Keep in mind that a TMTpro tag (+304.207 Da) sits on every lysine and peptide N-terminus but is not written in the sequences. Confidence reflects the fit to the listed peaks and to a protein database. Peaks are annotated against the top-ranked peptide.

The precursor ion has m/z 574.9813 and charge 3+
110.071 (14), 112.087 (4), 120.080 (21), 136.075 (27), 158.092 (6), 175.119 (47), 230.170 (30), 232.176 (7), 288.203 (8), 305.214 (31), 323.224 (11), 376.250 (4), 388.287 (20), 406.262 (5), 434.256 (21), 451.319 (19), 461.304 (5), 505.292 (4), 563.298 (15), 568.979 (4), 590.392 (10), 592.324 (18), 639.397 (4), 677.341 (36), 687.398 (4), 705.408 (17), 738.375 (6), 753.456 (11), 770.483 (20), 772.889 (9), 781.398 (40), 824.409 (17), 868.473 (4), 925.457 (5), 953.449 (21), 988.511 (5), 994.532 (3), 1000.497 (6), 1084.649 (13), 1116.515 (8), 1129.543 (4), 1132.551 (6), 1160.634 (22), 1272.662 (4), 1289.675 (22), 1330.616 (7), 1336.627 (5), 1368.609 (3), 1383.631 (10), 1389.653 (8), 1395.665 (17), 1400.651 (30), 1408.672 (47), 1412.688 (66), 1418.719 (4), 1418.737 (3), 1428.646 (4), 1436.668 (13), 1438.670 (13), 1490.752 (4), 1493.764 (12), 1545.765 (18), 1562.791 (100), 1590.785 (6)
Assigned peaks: R-NH3 immonium at 112.09 | F immonium at 120.08 | Y immonium at 136.08 | y(1)-NH3 at 158.09 | y(1) at 175.12 | intact tag at 305.21 | a(1) at 406.26 | b(1) at 434.26 | b(2) at 563.30 | prec-H2O+++ at 568.98 | y(2)-NH3 at 590.39 | a(3) at 592.32 | b(4) at 677.34 | y(3)-NH3 at 753.46 | y(3) at 770.48 | b(5) at 824.41 | a(6) at 925.46 | b(6) at 953.45 | b(7) at 1116.52 | y(7) at 1160.63 | y(8)-NH3 at 1272.66 | y(8) at 1289.68
Peptide: EEGGFEYKR
Confidence: 0.99
Other candidates: none in contention
Modified residues: only the fixed ones
Monoisotopic mass: 1721.9234 Da
Precursor mass error: -0.8 ppm
Intensity explained: 38%
Bonds covered: 7 of 8
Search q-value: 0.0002
Source protein: Coatomer subunit gamma-1 (Copg1, Q9QZE5)
Protein positions: 407-415
Protein's organism: Mus musculus
Measured neutral mass: 1721.922 Da

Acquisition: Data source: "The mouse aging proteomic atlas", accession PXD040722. The sample is from Mus musculus. Recorded for this sample: strain: C57BL/6J; genotype: wild type; mixed in run: ages 6, 15, 24 and 30 months. Proteins were proteolysed with trypsin. Data acquired on Orbitrap Fusion Lumos.